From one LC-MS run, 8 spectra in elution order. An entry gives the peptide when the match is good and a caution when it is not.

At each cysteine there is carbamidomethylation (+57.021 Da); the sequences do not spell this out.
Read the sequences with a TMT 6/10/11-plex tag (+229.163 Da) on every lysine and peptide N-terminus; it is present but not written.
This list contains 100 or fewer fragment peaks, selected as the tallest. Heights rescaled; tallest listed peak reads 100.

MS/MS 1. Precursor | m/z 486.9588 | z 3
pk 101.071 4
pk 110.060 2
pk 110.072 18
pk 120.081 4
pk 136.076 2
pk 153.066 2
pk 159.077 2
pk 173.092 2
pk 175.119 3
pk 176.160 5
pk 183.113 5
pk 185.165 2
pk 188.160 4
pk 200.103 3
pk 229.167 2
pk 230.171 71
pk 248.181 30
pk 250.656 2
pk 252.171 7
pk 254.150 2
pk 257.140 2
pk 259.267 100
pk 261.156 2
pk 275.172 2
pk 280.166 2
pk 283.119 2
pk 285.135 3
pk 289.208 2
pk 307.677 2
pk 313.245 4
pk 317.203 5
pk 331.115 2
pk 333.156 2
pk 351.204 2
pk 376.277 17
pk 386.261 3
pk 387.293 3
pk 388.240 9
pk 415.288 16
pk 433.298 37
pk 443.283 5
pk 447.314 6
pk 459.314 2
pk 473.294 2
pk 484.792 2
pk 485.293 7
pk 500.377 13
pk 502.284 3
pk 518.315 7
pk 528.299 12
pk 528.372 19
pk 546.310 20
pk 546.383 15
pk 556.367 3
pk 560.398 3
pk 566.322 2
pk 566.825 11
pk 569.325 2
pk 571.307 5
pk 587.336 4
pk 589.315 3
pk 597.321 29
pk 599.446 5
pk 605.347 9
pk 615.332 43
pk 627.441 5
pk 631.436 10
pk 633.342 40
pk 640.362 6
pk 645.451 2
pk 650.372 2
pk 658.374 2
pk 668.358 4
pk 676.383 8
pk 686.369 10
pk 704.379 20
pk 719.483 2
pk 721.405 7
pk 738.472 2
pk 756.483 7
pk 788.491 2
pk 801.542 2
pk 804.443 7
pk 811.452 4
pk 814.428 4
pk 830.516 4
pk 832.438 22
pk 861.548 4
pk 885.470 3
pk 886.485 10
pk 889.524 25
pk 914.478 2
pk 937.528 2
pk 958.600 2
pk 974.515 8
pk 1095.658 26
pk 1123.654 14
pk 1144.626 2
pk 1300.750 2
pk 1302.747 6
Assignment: no reliable match

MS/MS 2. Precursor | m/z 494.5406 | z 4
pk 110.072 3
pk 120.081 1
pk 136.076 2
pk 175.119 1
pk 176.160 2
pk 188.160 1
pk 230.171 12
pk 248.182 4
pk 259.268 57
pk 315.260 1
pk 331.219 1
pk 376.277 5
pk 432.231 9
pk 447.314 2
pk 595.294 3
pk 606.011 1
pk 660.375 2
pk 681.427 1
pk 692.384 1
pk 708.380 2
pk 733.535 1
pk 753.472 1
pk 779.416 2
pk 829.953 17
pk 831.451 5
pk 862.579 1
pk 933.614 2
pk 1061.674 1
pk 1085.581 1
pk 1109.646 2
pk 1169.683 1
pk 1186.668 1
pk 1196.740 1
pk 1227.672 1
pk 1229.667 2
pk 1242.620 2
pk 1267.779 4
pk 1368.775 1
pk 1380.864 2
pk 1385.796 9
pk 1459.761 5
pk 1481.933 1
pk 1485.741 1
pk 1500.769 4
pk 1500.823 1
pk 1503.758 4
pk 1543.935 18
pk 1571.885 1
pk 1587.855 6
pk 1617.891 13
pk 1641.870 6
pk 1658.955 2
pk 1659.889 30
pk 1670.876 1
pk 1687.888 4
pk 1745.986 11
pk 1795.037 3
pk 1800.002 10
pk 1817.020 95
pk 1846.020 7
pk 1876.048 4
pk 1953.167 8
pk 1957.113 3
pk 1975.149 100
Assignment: unknown

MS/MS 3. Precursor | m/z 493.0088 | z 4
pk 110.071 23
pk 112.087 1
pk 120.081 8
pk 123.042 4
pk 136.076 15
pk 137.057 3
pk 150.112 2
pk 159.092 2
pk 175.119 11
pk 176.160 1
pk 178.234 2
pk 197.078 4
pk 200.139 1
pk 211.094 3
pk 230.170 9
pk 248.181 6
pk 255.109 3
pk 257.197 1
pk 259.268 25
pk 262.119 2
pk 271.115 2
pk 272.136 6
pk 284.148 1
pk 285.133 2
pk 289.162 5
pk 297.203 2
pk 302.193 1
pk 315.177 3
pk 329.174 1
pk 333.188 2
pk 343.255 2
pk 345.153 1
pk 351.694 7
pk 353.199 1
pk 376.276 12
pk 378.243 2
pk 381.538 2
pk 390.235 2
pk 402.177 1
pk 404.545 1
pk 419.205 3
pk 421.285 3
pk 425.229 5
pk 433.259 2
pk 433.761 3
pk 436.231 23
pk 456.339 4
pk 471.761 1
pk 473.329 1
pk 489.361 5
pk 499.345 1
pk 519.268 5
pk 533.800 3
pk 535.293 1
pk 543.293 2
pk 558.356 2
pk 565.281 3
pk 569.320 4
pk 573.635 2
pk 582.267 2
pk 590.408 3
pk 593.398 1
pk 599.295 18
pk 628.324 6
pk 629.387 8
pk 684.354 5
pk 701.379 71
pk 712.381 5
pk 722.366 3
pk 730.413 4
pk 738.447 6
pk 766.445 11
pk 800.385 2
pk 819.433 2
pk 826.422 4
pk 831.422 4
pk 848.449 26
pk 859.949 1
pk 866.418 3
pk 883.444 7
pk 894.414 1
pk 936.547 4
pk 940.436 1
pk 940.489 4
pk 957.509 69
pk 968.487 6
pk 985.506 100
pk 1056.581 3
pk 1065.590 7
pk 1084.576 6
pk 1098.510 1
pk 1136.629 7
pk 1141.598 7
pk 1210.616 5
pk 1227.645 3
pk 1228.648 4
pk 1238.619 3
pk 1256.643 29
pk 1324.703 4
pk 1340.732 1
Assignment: AREDFHVGNLYFNR via the M+2 peak, probability 0.99
Formula: C86[13C]4H132N25[15N]O24
Monoisotopic mass: 1966.0012 Da
Protein's organism: Bacillus subtilis
Labelled peaks: H immonium (110.07), R-NH3 immonium (112.09), F immonium (120.08), Y immonium (136.08), y1 (175.12), intact tag (230.17), int FN (262.12), y2-NH3 (272.14), int FH (285.13), y2 (289.16), b6³⁺ (329.17), y3-NH3 (419.21), y3 (436.23), a3 (558.36), b3-NH3 (569.32), y4-NH3 (582.27), y4 (599.30), b9²⁺ (628.32), b4-NH3 (684.35), b4 (701.38), y5 (712.38), y6 (826.42), b5-NH3 (831.42), b5 (848.45), y7-NH3 (866.42), y7 (883.44), a6 (957.51), b6-NH3 (968.49), b6 (985.51), a7 (1056.58), b7 (1084.58), b8 (1141.60), b9-NH3 (1238.62)

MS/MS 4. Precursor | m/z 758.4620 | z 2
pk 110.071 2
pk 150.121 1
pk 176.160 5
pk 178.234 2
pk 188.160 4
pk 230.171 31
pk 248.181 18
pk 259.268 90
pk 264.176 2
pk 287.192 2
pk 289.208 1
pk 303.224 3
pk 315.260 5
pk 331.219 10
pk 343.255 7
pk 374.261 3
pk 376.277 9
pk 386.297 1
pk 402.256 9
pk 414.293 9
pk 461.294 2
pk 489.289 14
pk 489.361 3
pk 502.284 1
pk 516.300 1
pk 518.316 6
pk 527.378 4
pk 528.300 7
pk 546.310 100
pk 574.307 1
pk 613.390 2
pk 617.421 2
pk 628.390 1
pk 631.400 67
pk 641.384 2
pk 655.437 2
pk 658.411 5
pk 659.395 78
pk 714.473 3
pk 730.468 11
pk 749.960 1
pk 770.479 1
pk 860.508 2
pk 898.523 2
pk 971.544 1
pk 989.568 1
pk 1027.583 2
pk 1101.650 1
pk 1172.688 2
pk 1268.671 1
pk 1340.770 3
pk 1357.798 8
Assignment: LALQNEQLK via the M+1 peak, probability 0.85; or something unlisted, probability 0.15
Formula: C62[13C]8H121N15[15N]2O19
Monoisotopic mass: 1513.9234 Da
Protein's organism: Bacillus subtilis
Labelled peaks: intact tag (230.17), a1 (315.26), b1 (343.26), y1 (376.28), a2 (386.30), b2 (414.29), y2 (489.36), b3 (527.38), y3 (617.42), b4 (655.44), y5 (860.51), b6 (898.52), y6-NH3 (971.54), y7 (1101.65), y8 (1172.69)

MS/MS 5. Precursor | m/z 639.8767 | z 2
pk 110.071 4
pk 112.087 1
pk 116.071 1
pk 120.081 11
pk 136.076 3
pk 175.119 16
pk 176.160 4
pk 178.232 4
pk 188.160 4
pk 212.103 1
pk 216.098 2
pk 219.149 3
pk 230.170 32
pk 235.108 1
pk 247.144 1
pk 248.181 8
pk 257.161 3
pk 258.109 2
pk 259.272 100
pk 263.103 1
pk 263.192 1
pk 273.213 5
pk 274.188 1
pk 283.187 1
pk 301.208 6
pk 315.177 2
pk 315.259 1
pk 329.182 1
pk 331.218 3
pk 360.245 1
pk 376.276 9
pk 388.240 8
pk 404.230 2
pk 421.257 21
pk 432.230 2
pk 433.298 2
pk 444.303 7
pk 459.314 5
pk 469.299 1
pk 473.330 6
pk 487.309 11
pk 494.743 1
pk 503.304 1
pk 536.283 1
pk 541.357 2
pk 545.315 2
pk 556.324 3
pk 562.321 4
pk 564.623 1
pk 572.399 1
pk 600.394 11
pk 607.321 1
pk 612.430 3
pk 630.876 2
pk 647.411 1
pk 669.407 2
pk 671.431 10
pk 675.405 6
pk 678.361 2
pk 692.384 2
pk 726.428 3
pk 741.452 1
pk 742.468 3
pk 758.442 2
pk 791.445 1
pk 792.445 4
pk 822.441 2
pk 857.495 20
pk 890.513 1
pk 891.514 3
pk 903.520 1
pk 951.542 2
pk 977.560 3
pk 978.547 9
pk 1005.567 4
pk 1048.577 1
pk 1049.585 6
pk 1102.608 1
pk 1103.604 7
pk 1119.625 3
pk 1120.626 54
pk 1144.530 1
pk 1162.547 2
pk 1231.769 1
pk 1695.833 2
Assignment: ASVIAADFVR via the M+1 peak, probability 0.99
Formula: C55[13C]4H97N14[15N]O16
Monoisotopic mass: 1276.7342 Da
Protein's organism: Bacillus subtilis
Labelled peaks: R-NH3 immonium (112.09), F immonium (120.08), y1 (175.12), intact tag (230.17), y2-NH3 (257.16), int AAD (258.11), a1 (273.21), y2 (274.19), b1 (301.21), a2 (360.25), b2 (388.24), y3-NH3 (404.23), y3 (421.26), a3 (459.31), b3-H2O (469.30), b3 (487.31), y4 (536.28), a4 (572.40), b4 (600.39), y5 (607.32), b5 (671.43), y6 (678.36), b6 (742.47), y7 (791.45), y7 iso1 (792.45), b7 (857.50), y8 (890.51), y8 iso1 (891.51)

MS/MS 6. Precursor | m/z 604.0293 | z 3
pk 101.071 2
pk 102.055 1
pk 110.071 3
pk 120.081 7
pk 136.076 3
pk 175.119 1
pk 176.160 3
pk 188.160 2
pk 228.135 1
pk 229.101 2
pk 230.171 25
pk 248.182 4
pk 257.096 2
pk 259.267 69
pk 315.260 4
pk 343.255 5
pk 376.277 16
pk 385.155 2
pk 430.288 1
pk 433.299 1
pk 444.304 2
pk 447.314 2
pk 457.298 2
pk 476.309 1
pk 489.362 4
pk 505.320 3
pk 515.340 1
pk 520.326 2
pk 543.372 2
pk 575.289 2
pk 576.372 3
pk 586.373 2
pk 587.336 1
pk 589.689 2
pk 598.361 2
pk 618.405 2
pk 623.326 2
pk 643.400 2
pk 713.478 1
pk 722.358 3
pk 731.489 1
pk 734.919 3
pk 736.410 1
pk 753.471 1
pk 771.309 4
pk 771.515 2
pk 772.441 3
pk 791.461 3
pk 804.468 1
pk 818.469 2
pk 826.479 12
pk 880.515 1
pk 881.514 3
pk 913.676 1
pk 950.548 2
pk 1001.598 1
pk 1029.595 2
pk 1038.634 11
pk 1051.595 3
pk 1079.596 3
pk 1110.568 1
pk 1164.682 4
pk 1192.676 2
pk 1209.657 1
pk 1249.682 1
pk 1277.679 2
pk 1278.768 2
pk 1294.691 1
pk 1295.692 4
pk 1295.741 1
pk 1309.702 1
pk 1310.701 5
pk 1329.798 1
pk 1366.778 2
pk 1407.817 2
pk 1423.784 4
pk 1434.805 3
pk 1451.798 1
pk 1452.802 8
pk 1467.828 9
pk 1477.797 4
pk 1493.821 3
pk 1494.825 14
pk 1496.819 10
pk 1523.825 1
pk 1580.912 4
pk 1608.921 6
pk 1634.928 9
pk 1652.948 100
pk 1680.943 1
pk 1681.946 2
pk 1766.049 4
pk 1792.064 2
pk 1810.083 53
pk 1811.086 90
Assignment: unassigned

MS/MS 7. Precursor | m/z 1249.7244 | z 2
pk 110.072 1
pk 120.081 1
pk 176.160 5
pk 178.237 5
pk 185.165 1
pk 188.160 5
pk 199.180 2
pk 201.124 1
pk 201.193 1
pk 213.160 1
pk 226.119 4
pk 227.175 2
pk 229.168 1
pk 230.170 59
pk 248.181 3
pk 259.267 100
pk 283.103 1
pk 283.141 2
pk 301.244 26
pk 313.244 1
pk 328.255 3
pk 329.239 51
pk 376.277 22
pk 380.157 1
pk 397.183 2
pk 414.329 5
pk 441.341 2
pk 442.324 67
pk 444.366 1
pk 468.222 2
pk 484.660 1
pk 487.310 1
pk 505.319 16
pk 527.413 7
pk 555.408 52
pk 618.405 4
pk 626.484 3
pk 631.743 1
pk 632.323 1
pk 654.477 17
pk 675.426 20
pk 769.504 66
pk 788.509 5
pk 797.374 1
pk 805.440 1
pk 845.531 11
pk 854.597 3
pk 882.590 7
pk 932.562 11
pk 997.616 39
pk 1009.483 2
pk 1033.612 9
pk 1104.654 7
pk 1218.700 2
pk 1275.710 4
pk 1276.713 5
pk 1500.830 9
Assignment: VLLVDIDPQGNATSGLGIEK via the M+1 peak, probability 0.99
Formula: C105[13C]8H191N25[15N]2O35
Monoisotopic mass: 2496.4205 Da
Protein's organism: Bacillus subtilis
Labelled peaks: int LV-CO (185.17), int LL-CO (199.18), int LV (213.16), int PQ (226.12), int LL (227.18), intact tag (230.17), int PQG (283.14), a1 (301.24), b1 (329.24), y1 (376.28), int PQGN (397.18), a2 (414.33), b2 (442.32), int PQGNA (468.22), y2-H2O (487.31), y2 (505.32), a3 (527.41), b3 (555.41), y3 (618.41), a4 (626.48), b4 (654.48), y4 (675.43), b5 (769.50), y5 (788.51), y6 (845.53), a6 (854.60), b6 (882.59), y7 (932.56), b7 (997.62), y8 (1033.61), y9 (1104.65), y10 (1218.70), y11 (1275.71), y11 iso1 (1276.71), y13 (1500.83)

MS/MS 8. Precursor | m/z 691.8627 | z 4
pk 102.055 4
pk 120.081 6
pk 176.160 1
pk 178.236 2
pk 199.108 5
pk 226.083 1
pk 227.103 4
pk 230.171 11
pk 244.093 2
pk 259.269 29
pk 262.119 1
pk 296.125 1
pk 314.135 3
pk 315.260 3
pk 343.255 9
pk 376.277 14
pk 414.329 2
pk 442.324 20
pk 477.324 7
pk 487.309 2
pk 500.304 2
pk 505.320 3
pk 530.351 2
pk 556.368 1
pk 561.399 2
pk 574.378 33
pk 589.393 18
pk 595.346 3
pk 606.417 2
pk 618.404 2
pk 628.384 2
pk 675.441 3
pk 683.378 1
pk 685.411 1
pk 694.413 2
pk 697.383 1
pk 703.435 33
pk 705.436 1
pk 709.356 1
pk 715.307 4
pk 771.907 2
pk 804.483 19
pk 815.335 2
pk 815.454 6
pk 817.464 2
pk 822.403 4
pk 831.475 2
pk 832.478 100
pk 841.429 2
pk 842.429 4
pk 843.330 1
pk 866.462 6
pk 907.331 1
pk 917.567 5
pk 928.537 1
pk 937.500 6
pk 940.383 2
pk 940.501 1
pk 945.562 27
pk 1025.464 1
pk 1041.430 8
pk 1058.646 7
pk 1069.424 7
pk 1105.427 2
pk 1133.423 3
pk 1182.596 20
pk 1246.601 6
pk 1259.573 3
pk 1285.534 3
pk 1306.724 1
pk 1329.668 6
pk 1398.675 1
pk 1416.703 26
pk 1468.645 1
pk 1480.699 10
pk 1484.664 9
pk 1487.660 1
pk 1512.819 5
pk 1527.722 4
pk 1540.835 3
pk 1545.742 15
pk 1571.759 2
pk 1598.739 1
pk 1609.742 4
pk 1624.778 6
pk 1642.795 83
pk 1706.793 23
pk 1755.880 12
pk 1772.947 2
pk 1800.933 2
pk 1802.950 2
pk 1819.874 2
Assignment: LVFNEILPESFPYM(ox)NEPTK and a sodium ion in place of a proton (+21.982 Da), position not fixed by the fragments, probability 0.90
Protein's organism: Bacillus subtilis
Labelled peaks: E immonium (102.06), F immonium (120.08), int PT (199.11), int NE-H2O (226.08), int EP (227.10), intact tag (230.17), int NE (244.09), int FN (262.12), a1 (315.26), b1 (343.26), y1 (376.28), a2 (414.33), b2 (442.32), y2 (477.32), y3-H2O (556.37), a3 (561.40), y3 (574.38), b3 (589.39), a4 (675.44), y4-H2O (685.41), b4 (703.44), a5 (804.48), b5-NH3 (815.45), y5 (817.46), b5 (832.48), a6 (917.57), b6-NH3 (928.54), b6 (945.56), b7 (1058.65), b9 (1306.72), b11 (1540.84), y11-CH4SO (1545.74), y11 (1609.74), y12-CH4SO (1642.80), y12 (1706.79), y13-CH4SO (1755.88), a13 (1772.95), b13 (1800.93), y13 (1819.87)

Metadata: The sample was prepared from Bacillus subtilis PY79. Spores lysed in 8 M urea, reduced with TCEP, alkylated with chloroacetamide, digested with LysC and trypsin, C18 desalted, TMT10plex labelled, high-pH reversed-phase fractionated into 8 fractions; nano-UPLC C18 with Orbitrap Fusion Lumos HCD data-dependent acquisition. Experimental condition: strain: PY79; material: mature spores; extract: high pH reversed-phase peptide fraction; fraction: 5. Digestion was done with trypsin.